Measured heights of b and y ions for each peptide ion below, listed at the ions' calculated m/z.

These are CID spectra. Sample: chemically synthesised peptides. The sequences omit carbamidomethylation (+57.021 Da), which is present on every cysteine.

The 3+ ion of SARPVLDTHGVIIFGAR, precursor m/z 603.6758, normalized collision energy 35
175.1190 ... 12 y1
246.1561 ... 6 y2
256.1530 ... 3 b5++
282.1686 ... 1 y5++
303.1775 ... 46 y3
315.1775 ... 28 b3
370.2085 ... 5 b7++
388.2449 ... 7 y7++
412.2303 ... 13 b4
420.7323 ... 16 b8++
450.2459 ... 150 y4
485.2851 ... 109 y9++
489.2618 ... 214 b9++
511.2987 ... 29 b5
517.7725 ... 377 b10++
535.8089 ... 712 y10++
563.3300 ... 269 y5
567.3067 ... 324 b11++
593.3224 ... 85 y11++
623.8488 ... 145 b12++
624.3828 ... 154 b6
649.8644 ... 9 y12++
676.4141 ... 454 y6
680.3908 ... 120 b13++
699.3986 ... 11 y13++
739.4097 ... 999 b7
747.9250 ... 101 y14++
753.9250 ... 37 b14++
775.4825 ... 182 y7
782.4357 ... 135 b15++
817.9543 ... 16 b16++
832.5040 ... 663 y8
840.4574 ... 208 b8
861.4941 ... 6 y16++
969.5629 ... 16 y9
977.5163 ... 9 b9
1034.5377 ... 3 b10
1070.6106 ... 5 y10
1133.6062 ... 4 b11
1185.6375 ... 2 y11
1246.6902 ... 1 b12
1359.7743 ... 1 b13
1397.7899 ... 1 y13

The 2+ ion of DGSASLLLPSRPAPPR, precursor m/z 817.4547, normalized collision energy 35
260.0877 ... 1 b3
272.1717 ... 3 y2
331.1248 ... 3 b4
369.2245 ... 20 y3
418.1569 ... 4 b5
439.2538 ... 20 y8++
440.2616 ... 3 y4
495.7958 ... 23 y9++
531.2409 ... 10 b6
537.3143 ... 71 y5
549.3011 ... 1 b11++
552.3378 ... 20 y10++
597.8275 ... 1 b12++
608.8799 ... 23 y11++
633.3461 ... 4 b13++
644.3250 ... 23 b7
652.3959 ... 19 y12++
681.8724 ... 2 b14++
687.9144 ... 14 y13++
693.4155 ... 8 y6
730.3988 ... 2 b15++
731.4304 ... 12 y14++
757.4091 ... 14 b8
759.9412 ... 999 y15++
780.4475 ... 3 y7
854.4618 ... 2 b9
877.5002 ... 54 y8
941.4938 ... 1 b10
990.5844 ... 20 y9
1097.5950 ... 43 b11
1103.6683 ... 12 y10
1194.6477 ... 1 b12
1216.7524 ... 1 y11
1265.6848 ... 43 b13
1303.7844 ... 3 y12
1362.7375 ... 7 b14
1459.7904 ... 9 b15

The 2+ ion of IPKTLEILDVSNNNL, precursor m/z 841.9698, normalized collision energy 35
246.1448 ... 6 y2
339.2391 ... 23 b3
360.1878 ... 42 y3
398.2524 ... 9 b7++
440.2867 ... 46 b4
474.2307 ... 50 y4
512.3079 ... 20 b9++
553.3708 ... 74 b5
561.2627 ... 302 y5
605.3581 ... 21 b11++
660.3311 ... 246 y6
662.3796 ... 58 b12++
682.4134 ... 338 b6
719.4010 ... 152 b13++
775.3581 ... 253 y7
776.4225 ... 554 b14++
785.4278 ... 415 y14++
795.4974 ... 567 b7
888.4421 ... 218 y8
908.5815 ... 660 b8
1001.5262 ... 114 y9
1023.6085 ... 475 b9
1122.6769 ... 999 b10
1130.5688 ... 66 y10
1209.7089 ... 152 b11
1243.6528 ... 17 y11
1323.7518 ... 72 b12
1344.7006 ... 18 y12
1437.7948 ... 43 b13
1472.7955 ... 29 y13
1551.8376 ... 1 b14
1569.8483 ... 2 y14

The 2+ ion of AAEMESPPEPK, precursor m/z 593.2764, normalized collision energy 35
244.1656 ... 391 y2
272.1241 ... 164 b3
284.1605 ... 1 y5++
373.2082 ... 23 y3
392.1978 ... 3 y7++
403.1646 ... 121 b4
457.7180 ... 21 y8++
470.2609 ... 79 y4
522.2393 ... 296 y9++
532.2072 ... 446 b5
557.7579 ... 45 y10++
567.3137 ... 999 y5
619.2392 ... 424 b6
654.3457 ... 812 y6
716.2920 ... 41 b7
783.3883 ... 478 y7
813.3447 ... 31 b8
914.4288 ... 371 y8
942.3873 ... 851 b9
1039.4401 ... 16 b10
1043.4714 ... 82 y9
1114.5085 ... 2 y10

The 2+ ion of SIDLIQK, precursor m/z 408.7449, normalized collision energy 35
147.1128 ... 22 y1
201.1234 ... 228 b2
251.1734 ... 2 y4++
275.1714 ... 17 y2
308.6869 ... 4 y5++
316.1503 ... 83 b3
365.2289 ... 17 y6++
388.2554 ... 33 y3
429.2344 ... 19 b4
501.3395 ... 39 y4
542.3184 ... 19 b5
616.3665 ... 999 y5
670.3770 ... 20 b6
729.4505 ... 2 y6

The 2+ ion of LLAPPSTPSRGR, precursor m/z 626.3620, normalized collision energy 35
175.1190 ... 1 y1
227.1754 ... 50 b2
232.1404 ... 23 y2
298.2125 ... 23 b3
337.1906 ... 4 y6++
380.7067 ... 24 y7++
388.2415 ... 4 y3
395.2653 ... 6 b4
429.2330 ... 81 y8++
475.2736 ... 10 y4
477.7594 ... 999 y9++
492.3181 ... 14 b5
513.2780 ... 373 y10++
539.3062 ... 12 b11++
569.8200 ... 69 y11++
572.3263 ... 77 y5
579.3501 ... 12 b6
673.3740 ... 31 y6
680.3978 ... 16 b7
760.4060 ... 21 y7
777.4505 ... 5 b8
857.4588 ... 103 y8
864.4825 ... 2 b9
954.5115 ... 96 y9
1020.5837 ... 18 b10
1025.5487 ... 28 y10
1077.6051 ... 29 b11

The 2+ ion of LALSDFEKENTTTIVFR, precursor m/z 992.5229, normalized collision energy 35
298.2125 ... 20 b3
322.1874 ... 65 y2
385.2445 ... 10 b4
421.2558 ... 195 y3
452.7424 ... 1 b8++
476.2665 ... 1 y8++
500.2715 ... 38 b5
517.2637 ... 14 b9++
534.3398 ... 155 y4
574.2852 ... 51 b10++
604.8353 ... 54 y10++
635.3875 ... 160 y5
647.3399 ... 29 b6
669.3566 ... 30 y11++
675.3328 ... 5 b12++
725.8566 ... 5 b13++
736.4352 ... 216 y6
742.8908 ... 276 y12++
776.3825 ... 122 b7
782.3987 ... 11 b14++
800.4043 ... 151 y13++
831.9329 ... 17 b15++
837.4828 ... 242 y7
843.9203 ... 450 y14++
900.4623 ... 625 y15++
904.4775 ... 81 b8
905.4671 ... 35 b16++
935.9809 ... 229 y16++
951.5258 ... 650 y8
1033.5200 ... 173 b9
1080.5684 ... 999 y9
1147.5630 ... 105 b10
1208.6633 ... 767 y10
1248.6107 ... 51 b11
1337.7059 ... 379 y11
1349.6583 ... 42 b12
1450.7061 ... 43 b13
1484.7744 ... 276 y12
1563.7900 ... 105 b14
1599.8013 ... 86 y13
1662.8585 ... 60 b15
1686.8334 ... 82 y14
1799.9174 ... 6 y15
1809.9269 ... 70 b16

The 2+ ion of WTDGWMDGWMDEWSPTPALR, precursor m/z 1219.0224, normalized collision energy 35
359.2401 ... 12 y3
403.1612 ... 19 b3
456.2929 ... 251 y4
460.1827 ... 29 b4
557.3406 ... 23 y5
586.2908 ... 14 y10++
646.2620 ... 53 b5
654.3933 ... 558 y6
741.4254 ... 999 y7
773.3614 ... 29 y13++
777.3025 ... 85 b6
892.3294 ... 270 b7
896.3951 ... 40 y15++
927.5047 ... 397 y8
949.3509 ... 98 b8
989.4348 ... 80 y16++
1017.9455 ... 70 y17++
1056.5472 ... 372 y9
1125.9828 ... 47 y19++
1135.4302 ... 141 b9
1171.5742 ... 420 y10
1266.4707 ... 115 b10
1302.6147 ... 515 y11
1381.4977 ... 152 b11
1488.6940 ... 145 y12
1510.5402 ... 119 b12
1545.7155 ... 483 y13
1660.7424 ... 319 y14
1696.6195 ... 199 b13
1783.6516 ... 120 b14
1791.7830 ... 239 y15
1880.7043 ... 7 b15
1977.8622 ... 17 y16
1981.7520 ... 75 b16

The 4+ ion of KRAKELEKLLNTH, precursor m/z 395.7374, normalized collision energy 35
129.0659 ... 84 y2++
143.1053 ... 6 b2++
156.0768 ... 167 y1
186.0873 ... 3 y3++
205.1309 ... 12 b5+++
242.4817 ... 100 y6+++
242.6293 ... 100 y4++
242.6714 ... 100 b4++
242.8255 ... 100 b6+++
257.1244 ... 55 y2
285.8398 ... 12 b7+++
299.1714 ... 247 y5++
307.1927 ... 30 b5++
323.1906 ... 76 y8+++
328.5381 ... 33 b8+++
356.2405 ... 91 b3
363.2189 ... 57 y6++
363.7347 ... 102 b6++
366.2047 ... 139 y9+++
366.2328 ... 139 b9+++
371.1674 ... 339 y3
403.9274 ... 18 b10+++
408.9031 ... 6 y10+++
428.2560 ... 129 b7++
432.5821 ... 48 y11+++
441.9417 ... 25 b11+++
484.2514 ... 999 y4
484.2822 ... 999 y8++
484.3354 ... 999 b4
484.6158 ... 999 y12+++
492.3035 ... 205 b8++
548.8035 ... 210 y9++
548.8455 ... 210 b9++
597.3355 ... 140 y5
605.3875 ... 9 b10++
612.8510 ... 1 y10++
613.3780 ... 18 b5
648.3695 ... 15 y11++
662.4090 ... 12 b11++
712.9328 ... 1 b12++
725.4304 ... 21 y6
726.4201 ... 18 y12++
726.4621 ... 18 b6
854.4730 ... 3 y7
855.5047 ... 20 b7
983.5997 ... 1 b8

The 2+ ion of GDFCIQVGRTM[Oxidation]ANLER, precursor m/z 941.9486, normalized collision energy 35
304.1616 ... 53 y2
320.1241 ... 2 b3
417.2456 ... 13 y3
480.1548 ... 12 b4
517.2478 ... 10 b9++
531.2885 ... 10 y4
532.2693 ... 4 y9++
581.8035 ... 7 y10++
593.2388 ... 16 b5
602.3256 ... 16 y5
641.2894 ... 8 b11++
702.3748 ... 9 y12++
721.2974 ... 8 b6
749.3610 ... 16 y6
782.3901 ... 10 y13++
790.3714 ... 6 b14++
820.3658 ... 21 b7
850.4088 ... 26 y7
855.9244 ... 999 y14++
877.3873 ... 52 b8
913.4378 ... 52 y15++
1006.5098 ... 4 y8
1033.4884 ... 16 b9
1063.5312 ... 8 y9
1134.5360 ... 12 b10
1162.5997 ... 4 y10
1281.5714 ... 12 b11
1290.6583 ... 3 y11
1352.6085 ... 5 b12
1403.7423 ... 3 y12
1466.6515 ... 4 b13
1579.7356 ... 77 b14
1708.7782 ... 47 b15
1710.8414 ... 3 y14